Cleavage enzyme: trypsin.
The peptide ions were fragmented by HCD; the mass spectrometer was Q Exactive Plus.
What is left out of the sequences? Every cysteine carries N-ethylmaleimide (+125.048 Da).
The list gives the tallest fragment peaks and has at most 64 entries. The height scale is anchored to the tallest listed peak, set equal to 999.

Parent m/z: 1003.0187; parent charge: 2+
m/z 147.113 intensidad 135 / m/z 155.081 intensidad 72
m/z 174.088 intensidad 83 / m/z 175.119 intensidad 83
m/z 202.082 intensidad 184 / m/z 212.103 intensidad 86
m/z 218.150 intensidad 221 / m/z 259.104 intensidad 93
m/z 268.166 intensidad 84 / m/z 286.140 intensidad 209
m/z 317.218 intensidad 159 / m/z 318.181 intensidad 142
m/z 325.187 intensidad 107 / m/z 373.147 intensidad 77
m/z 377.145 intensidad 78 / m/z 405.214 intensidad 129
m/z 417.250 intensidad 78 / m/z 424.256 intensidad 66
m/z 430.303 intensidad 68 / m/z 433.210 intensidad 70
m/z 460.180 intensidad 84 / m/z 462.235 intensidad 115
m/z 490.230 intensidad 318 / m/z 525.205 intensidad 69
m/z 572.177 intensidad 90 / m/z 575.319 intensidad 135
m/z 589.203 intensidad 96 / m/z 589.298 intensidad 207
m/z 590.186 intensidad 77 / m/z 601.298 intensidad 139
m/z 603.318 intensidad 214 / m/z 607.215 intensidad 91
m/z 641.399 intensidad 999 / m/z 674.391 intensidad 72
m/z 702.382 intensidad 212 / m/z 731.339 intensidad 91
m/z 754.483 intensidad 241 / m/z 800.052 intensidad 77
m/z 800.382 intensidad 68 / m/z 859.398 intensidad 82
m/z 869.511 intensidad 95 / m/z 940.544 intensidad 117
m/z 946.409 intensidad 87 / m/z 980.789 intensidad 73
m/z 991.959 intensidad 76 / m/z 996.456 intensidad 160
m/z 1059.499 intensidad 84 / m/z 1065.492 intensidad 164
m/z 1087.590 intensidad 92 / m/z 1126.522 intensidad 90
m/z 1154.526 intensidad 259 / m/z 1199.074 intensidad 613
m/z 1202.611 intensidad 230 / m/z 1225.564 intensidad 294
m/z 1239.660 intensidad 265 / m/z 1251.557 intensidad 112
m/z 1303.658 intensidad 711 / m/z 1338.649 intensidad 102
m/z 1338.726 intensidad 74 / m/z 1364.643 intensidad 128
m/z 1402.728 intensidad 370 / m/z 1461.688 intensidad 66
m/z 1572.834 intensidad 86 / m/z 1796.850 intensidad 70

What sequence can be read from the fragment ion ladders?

Neutral mass 2004.023 Da (precursor m/z 1003.0187, 2+).

y ions, from the C-terminus, starting at water plus a proton (19.018):
y1 147.113: +128.095 = K
y2 218.150: +71.037 = A
y3 317.218: +99.068 = V
y4 430.303: +113.085 = L/I
y6 641.399: +211.096 = a gap, perhaps N + P
y7 754.483: +113.084 = L/I
y8 869.511: +115.028 = D
y9 940.544: +71.033 = A
y10 1087.590: +147.046 = M(+15.99)
y11 1202.611: +115.021 = D
y12 1303.658: +101.047 = T
y13 1402.728: +99.070 = V
y15 1572.834: +170.106 = a gap, perhaps A + V, or G + L/I
Beyond the last y ion, up to the whole peptide (MH+): 432.20 = a gap, left open

b ions: N-terminus first, starting mass one proton (1.007):
b? 286.140: +285.133 = a gap, perhaps E + R, or V + W
b? 433.210: +147.070 = F
b? 490.230: +57.020 = G
b? 603.318: +113.088 = L/I
b? 702.382: +99.064 = V
b? 1065.492: +363.110 = a gap, left open
b? 1251.557: +186.065 = a gap, perhaps W, or A + D, or E + G
b? 1364.643: +113.086 = L/I
b? 1461.688: +97.045 = P

Between the cleavages of b 1461.688 and y 430.303, by the precursor mass: 114.05 = N

Combined: [gap 285.133]FGLVTDM[Oxidation]ADLPNLVAK. These steps give only the mass of each gap. Mass does not tell L from I, so L stands for either.

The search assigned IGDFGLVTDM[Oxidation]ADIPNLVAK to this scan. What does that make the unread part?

285.133: IGD, 285.132 by calculation
Peptide mass: 2004.024 Da (calculated).

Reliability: almost certain, 99%
Identified fragments: 641.40 y6, 1303.66 y12, 1402.73 y13, 490.23 b5, 1239.66 y12-CH4SO, 754.48 y7, 1202.61 y11, 218.15 y2, 603.32 b6, 702.38 b7, 286.14 b3, 1065.49 b10, 317.22 y3, 318.18 internal-FGL, 575.32 a6, 147.11 y1, 405.21 a4, 1364.64 b13, 940.54 y9, 462.24 a5, 1251.56 b12, 325.19 internal-IPN, 869.51 y8, 1087.59 y10, 212.10 internal-PN, 1572.83 y15, 377.15 internal-GDFG, 417.25 internal-FGLV, 1338.73 y13-CH4SO, 674.39 a7, 433.21 b4, 430.30 y4, 1461.69 b14, 424.26 internal-PNLV
Probable co-eluting peptide: NSGNSM[Oxidation]PGLFADSEELLASAHQQCLDK (3+), giving 202.08 b2, 259.10 b3, 373.15 b4, 460.18 b5, 607.22 b6, 731.34 y5, 859.40 y6, 996.46 y7, 1154.53 y9, 1225.56 y10, 1338.65 y11, 1796.85 y15